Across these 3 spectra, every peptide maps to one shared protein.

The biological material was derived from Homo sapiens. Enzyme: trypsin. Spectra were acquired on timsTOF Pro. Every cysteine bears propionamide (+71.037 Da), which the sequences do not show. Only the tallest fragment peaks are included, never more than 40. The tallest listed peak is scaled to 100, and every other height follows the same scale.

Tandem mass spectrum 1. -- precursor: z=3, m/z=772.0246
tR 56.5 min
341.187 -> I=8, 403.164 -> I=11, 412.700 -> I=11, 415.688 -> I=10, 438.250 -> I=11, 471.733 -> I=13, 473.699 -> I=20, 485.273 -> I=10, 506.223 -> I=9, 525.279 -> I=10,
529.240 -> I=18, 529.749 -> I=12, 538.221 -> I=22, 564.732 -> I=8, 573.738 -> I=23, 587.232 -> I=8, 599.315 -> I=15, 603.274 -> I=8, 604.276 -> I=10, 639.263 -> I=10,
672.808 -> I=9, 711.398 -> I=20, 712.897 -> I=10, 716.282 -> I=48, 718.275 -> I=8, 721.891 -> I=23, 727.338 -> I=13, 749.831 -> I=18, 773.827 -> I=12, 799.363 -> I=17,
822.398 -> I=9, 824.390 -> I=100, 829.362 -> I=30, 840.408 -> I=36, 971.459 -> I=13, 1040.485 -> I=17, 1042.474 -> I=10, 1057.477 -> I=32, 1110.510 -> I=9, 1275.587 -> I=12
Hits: {"HFCQEILDFASQPSDSPGHK": "confident, 99%"}
Fragment annotation: y3 (341.187), y8 2+ (412.700), y4 (438.250), b7 2+ (471.733), y5 (525.279), b8 2+ (529.240), b4 (587.232), b11-H2O 2+ (672.808), b5 (716.282), y7 (727.338), y8 (824.390), b6 (829.362), b8 (1057.477), y11 (1110.510), b10 (1275.587)

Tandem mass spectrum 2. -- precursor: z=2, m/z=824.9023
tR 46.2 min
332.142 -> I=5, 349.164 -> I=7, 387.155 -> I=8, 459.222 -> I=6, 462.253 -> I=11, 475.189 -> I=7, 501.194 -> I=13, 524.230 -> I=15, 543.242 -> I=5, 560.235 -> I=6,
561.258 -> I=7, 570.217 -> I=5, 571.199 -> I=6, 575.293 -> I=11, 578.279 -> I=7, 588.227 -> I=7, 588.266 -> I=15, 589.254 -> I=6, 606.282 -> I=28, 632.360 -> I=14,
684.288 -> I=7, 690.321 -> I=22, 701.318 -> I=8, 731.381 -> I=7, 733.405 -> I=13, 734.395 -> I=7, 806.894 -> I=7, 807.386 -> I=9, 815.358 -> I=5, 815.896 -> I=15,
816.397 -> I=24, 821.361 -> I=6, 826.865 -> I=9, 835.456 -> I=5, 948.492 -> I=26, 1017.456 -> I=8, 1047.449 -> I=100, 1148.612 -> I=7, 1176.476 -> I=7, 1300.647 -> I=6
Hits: {"SPSDNSLNTTGIICR": "confident, 99%"}
Fragment annotation: y2-NH3 (332.142), y2 (349.164), b4 (387.155), y3 (462.253), b5 (501.194), a6 (560.235), b6-H2O (570.217), b6-NH3 (571.199), b6 (588.227), y5 (632.360), b7-NH3 (684.288), b7 (701.318), y6 (733.405), b8 (815.358), precursor-H2O 2+ (815.896), precursor-NH3 2+ (816.397), y8 (948.492), b10 (1017.456), y10 (1148.612), b13 (1300.647)

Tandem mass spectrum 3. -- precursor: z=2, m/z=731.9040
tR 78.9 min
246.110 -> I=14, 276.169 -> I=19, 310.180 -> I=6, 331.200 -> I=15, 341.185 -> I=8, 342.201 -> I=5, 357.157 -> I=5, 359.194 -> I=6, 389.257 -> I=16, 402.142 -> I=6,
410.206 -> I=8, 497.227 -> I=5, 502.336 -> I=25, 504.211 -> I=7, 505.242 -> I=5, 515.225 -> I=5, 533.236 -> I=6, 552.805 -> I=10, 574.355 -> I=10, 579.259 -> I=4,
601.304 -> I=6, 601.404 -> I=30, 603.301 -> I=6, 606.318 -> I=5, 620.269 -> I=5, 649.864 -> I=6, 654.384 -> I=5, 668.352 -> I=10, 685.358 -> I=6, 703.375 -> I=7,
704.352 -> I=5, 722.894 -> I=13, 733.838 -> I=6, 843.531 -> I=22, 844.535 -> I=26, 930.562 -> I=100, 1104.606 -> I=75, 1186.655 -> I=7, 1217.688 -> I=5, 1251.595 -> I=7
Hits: {"TGSLCSLEVLITR": "confident, 99%"}
Fragment annotation: b3 (246.110), y2 (276.169), a4 (331.200), b4-H2O (341.185), LEV internal (342.201), b4 (359.194), y3 (389.257), y4 (502.336), CSLE internal (504.211), a5 (505.242), b5-H2O (515.225), b5 (533.236), y9 2+ (552.805), y5 (601.404), b6 (620.269), precursor-H2O 2+ (722.894), y7 (843.531), y8 (930.562), y9 (1104.606), y10 (1217.688)

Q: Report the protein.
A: Trafficking protein particle complex subunit 10 (TRAPPC10, P48553).

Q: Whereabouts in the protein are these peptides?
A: HFCQEILDFASQPSDSPGHK (558-577), SPSDNSLNTTGIICR (683-697), TGSLCSLEVLITR (1076-1088).

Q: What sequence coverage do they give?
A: 48 of 1259 residues; coverage 4%.